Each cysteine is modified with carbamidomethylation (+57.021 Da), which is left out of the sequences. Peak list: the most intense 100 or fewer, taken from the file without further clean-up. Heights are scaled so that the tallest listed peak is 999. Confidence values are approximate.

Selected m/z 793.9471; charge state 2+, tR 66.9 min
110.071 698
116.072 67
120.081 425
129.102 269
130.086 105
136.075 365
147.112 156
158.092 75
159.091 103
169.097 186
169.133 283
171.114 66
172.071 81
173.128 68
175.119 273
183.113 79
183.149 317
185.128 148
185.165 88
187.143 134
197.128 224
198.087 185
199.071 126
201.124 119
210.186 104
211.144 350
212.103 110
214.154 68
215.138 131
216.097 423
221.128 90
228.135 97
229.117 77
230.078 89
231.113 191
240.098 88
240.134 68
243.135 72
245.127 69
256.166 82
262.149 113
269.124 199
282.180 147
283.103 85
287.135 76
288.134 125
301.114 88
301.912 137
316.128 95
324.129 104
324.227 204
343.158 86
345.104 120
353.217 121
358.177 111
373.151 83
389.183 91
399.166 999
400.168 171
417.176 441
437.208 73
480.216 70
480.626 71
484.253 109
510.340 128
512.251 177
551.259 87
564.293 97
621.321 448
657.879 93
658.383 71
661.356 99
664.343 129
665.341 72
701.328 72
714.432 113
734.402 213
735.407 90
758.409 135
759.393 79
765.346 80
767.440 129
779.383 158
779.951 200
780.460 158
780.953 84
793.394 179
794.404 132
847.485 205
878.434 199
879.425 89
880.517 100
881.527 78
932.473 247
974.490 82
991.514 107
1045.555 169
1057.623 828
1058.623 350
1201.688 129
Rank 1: (pyro)-QGFTIPLLIGGATTSK
P(correct): 50%
Other candidates: (pyro)-QGFTLPLLIGGATTSK - 50%
The I/L forms fit the peaks equally well.
Explained peaks (top candidate):
immonium F 120.081
y1-H2O 129.102
y1-NH3 130.086
y1 147.112
internal IGG 228.135
internal GGAT 287.135
a3 288.134
b3 316.128
internal IPL 324.227
a4 389.183
b4-H2O 399.166
b4-H2O isotope 400.168
b4 417.176
b5-H2O 512.251
y6 564.293
y7 621.321
y8 734.402
y8 isotope 735.407
y9 847.485
y11 1057.623
y11 isotope 1058.623

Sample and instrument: Digestion enzyme: trypsin. Fragment spectra were generated by HCD and measured on Q Exactive.